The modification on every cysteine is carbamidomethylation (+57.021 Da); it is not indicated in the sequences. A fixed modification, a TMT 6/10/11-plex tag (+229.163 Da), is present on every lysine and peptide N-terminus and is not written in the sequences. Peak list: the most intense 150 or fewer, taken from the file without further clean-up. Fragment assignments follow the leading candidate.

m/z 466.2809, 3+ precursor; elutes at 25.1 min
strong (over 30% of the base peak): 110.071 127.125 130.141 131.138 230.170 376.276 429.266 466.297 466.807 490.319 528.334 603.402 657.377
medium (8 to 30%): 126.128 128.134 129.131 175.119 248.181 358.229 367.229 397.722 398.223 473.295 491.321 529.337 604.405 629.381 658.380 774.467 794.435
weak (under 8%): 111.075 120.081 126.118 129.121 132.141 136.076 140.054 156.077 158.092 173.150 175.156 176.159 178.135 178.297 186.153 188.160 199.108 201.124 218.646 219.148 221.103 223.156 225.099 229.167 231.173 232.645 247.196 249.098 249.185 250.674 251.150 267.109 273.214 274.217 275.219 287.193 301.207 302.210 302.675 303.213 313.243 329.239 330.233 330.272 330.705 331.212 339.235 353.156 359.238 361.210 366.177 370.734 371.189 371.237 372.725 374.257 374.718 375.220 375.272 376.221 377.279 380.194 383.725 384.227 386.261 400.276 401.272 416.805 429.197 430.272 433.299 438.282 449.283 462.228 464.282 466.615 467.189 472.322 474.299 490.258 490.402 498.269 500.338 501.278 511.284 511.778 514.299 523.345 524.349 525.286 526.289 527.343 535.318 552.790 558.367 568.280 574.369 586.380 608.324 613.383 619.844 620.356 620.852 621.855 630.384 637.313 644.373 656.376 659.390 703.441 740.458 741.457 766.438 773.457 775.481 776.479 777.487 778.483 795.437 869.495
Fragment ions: 376.276 y1 | 490.319 y2 | 603.402 y3 | 740.458 y4 | 370.734 y4++ | 358.229 b1 | 429.266 b2 | 528.334 b3 | 657.377 b4 | 794.435 b5 | 397.722 b5++ | 511.284 b7++ | 473.295 y2-NH3 | 586.380 y3-NH3 | 330.233 a1 | 401.272 a2 | 500.338 a3 | 629.381 a4 | 766.438 a5 | 223.156 int(HI-CO) | 249.098 int(EH-H2O) | 251.150 int(HI) | 267.109 int(EH) | 366.177 int(VEH) | 380.194 int(EHI) | 110.071 immonium H | 230.170 intact tag | 126.118 tag reporter | 126.128 tag reporter | 127.125 tag reporter | 128.134 tag reporter | 129.131 tag reporter | 130.141 tag reporter | 131.138 tag reporter | 111.075 immonium H iso1 | 132.141 tag reporter iso1 | 231.173 intact tag iso1 | 371.237 y4++ iso1 | 377.279 y1 iso1 | 398.223 b5++ iso1 | 430.272 b2 iso1 | 474.299 y2-NH3 iso1 | 491.321 y2 iso1 | 529.337 b3 iso1 | 604.405 y3 iso1 | 630.384 a4 iso1 | 658.380 b4 iso1 | 741.457 y4 iso1 | 795.437 b5 iso1
Rank 1: QAVEHINK 99%
Precursor mass error: -2.2 ppm | Observed mass: 1395.821 Da | Order taken from the database: none

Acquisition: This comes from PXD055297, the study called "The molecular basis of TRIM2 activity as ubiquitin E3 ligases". The study's record names Homo sapiens and Mus musculus. Experimental condition: method: TMT isobaric labelling, high pH reversed-phase fractionation, nanoLC-MS/MS DDA; fraction: fraction 10. Digestion protease: trypsin. The method of fragmentation was HCD.